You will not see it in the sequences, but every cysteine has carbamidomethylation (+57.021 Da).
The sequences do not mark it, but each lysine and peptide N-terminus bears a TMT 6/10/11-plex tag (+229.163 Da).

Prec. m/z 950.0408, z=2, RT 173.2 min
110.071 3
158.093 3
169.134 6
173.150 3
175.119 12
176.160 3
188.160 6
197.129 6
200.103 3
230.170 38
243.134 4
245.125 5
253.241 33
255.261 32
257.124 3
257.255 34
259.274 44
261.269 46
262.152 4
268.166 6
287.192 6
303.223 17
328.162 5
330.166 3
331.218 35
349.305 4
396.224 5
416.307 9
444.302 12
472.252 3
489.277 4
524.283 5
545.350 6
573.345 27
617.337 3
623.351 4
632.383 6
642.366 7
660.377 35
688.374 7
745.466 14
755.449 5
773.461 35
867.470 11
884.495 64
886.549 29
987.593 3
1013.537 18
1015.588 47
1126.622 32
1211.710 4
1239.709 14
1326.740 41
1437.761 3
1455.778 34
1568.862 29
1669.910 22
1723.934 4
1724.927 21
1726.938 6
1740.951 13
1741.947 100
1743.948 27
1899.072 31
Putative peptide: TIESILEPVAQQVSR, almost certain, 99%
Modifications: only the fixed ones
Formula: C80[13C]4H144N21[15N]O27
Monoisotopic mass: 1898.0676 Da
Intensity explained: 63%
Bonds covered: 12 of 14
Protein: Vinculin (MGAL_10B058989, A0A8B6BJ49)
Protein's organism: Mytilus galloprovincialis
Residues the ladder does not order: P8-V9, Q12-V13
Identified fragments:
110.071 3 unknown
158.093 3 y(1)-NH3+
169.134 6 int(PV-CO)
173.150 3 unknown
175.119 12 y(1)+
176.160 3 unknown
188.160 6 unknown
197.129 6 int(PV)
200.103 3 int(AQ)
230.170 38 tag ion
243.134 4 int(IE)
245.125 5 y(2)-NH3+
253.241 33 unknown
255.261 32 unknown
257.124 3 int(QQ)
257.255 34 unknown
259.274 44 unknown
261.269 46 unknown
262.152 4 y(2)+
268.166 6 int(PVA)
287.192 6 unknown
303.223 17 a(1)+
328.162 5 int(AQQ)
330.166 3 int(IES)
331.218 35 b(1)+
349.305 4 unknown
396.224 5 int(PVAQ)
416.307 9 a(2)+
444.302 12 b(2)+
472.252 3 y(4)-NH3+
489.277 4 y(4)+
524.283 5 int(PVAQQ)
545.350 6 a(3)+
573.345 27 b(3)+
617.337 3 y(5)+
623.351 4 int(PVAQQV)
632.383 6 a(4)+
642.366 7 b(4)-H2O+
660.377 35 b(4)+
688.374 7 y(6)+
745.466 14 a(5)+
755.449 5 b(5)-H2O+
773.461 35 b(5)+
867.470 11 y(8)-NH3+
884.495 64 y(8)+
886.549 29 b(6)+
987.593 3 a(7)+
1013.537 18 y(9)+
1015.588 47 b(7)+
1126.622 32 y(10)+
1211.710 4 b(9)+
1239.709 14 y(11)+
1326.740 41 y(12)+
1437.761 3 y(13)-H2O+
1455.778 34 y(13)+
1568.862 29 y(14)+
1669.910 22 unknown
1723.934 4 unknown
1724.927 21 unknown
1726.938 6 unknown
1740.951 13 unknown
1741.947 100 unknown
1743.948 27 unknown
1899.072 31 parent+

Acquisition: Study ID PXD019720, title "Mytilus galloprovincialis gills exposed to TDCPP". Sample source (organism): Mytilus galloprovincialis. Recorded for this sample: run type: fraction series; material: gills; mixed conditions: control, solvent control (acetone) and TDCPP 10 µg/L at 7 and 28 days; extract: high pH reversed-phase peptide fraction; fraction: fraction 5. Protease used: trypsin. Instrument | LTQ Orbitrap Elite.